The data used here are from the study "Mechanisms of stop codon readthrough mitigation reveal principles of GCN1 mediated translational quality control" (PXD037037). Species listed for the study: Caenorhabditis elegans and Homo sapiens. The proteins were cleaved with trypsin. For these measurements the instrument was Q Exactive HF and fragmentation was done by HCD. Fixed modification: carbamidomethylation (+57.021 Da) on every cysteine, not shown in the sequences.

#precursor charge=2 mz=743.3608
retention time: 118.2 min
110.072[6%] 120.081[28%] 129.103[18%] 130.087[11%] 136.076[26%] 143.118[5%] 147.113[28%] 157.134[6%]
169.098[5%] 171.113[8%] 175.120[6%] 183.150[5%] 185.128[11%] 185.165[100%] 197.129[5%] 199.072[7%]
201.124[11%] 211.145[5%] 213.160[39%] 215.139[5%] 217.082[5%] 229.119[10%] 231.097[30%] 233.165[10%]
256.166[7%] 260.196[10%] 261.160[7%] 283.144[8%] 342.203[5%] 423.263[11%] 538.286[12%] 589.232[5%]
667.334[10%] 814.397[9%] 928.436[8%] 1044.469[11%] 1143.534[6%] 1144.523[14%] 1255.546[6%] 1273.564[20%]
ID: LVESENFEDYLK
Reliability: very high
Modifications: none
Theoretical neutral mass: 1484.7035 Da
Mass error: +2.4 ppm
Source protein: Fatty acid-binding protein homolog 5 (lbp-5, O01814)
Protein's organism: Caenorhabditis elegans
Neutral mass: 1484.707 Da
Identified fragments:
m/z 120.081: imm F
m/z 129.103: y1-18
m/z 130.087: y1-17
m/z 136.076: imm Y
m/z 147.113: y1
m/z 185.165: a2
m/z 199.072: internal-ES-18
m/z 201.124: internal-VE-28
m/z 213.160: b2
m/z 217.082: internal-ES
m/z 229.119: internal-VE
m/z 260.196: y2
m/z 342.203: b3
m/z 423.263: y3
m/z 538.286: y4
m/z 667.334: y5
m/z 814.397: y6
m/z 928.436: y7
m/z 1144.523: y9
m/z 1255.546: y10-18
m/z 1273.564: y10